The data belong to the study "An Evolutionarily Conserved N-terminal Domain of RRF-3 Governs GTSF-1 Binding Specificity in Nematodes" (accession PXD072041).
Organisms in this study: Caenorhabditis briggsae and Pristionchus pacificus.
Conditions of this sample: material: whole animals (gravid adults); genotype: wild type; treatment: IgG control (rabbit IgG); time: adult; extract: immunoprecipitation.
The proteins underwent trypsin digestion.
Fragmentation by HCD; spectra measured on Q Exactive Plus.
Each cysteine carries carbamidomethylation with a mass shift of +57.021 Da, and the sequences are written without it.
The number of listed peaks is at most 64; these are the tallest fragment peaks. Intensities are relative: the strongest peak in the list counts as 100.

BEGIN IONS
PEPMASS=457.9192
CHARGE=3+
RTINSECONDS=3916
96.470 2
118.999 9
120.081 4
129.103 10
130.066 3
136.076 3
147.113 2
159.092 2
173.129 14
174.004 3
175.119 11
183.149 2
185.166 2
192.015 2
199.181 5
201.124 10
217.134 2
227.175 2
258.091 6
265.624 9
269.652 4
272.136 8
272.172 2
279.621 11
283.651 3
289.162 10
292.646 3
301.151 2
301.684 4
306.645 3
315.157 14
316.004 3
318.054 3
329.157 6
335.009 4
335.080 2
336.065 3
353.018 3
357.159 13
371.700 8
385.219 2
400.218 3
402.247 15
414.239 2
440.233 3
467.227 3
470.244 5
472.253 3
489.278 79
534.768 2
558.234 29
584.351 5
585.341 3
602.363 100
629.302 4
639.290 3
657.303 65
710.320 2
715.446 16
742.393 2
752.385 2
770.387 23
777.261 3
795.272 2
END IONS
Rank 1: DGKPCVILSLNR - 99%
Calculated mass: 1370.7340 Da
Precursor error: +1.3 ppm
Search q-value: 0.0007
Residues the ladder does not order: D1-K3, P4-C5
Fragment annotation: 173.129 = int(LS-CO); 175.119 = y1; 199.181 = int(IL-CO); 201.124 = int(LS); 227.175 = int(IL); 258.091 = int(PC); 272.136 = y2-NH3; 279.621 = b5²⁺; 289.162 = y2; 301.151 = b3; 301.684 = y5²⁺; 329.157 = b6²⁺; 357.159 = int(PCV); 385.219 = y3-NH3; 402.247 = y3; 470.244 = int(PCVI); 472.253 = y4-NH3; 489.278 = y4; 558.234 = b5; 584.351 = y5-H2O; 585.341 = y5-NH3; 602.363 = y5; 639.290 = b6-H2O; 657.303 = b6; 715.446 = y6; 742.393 = a7; 770.387 = b7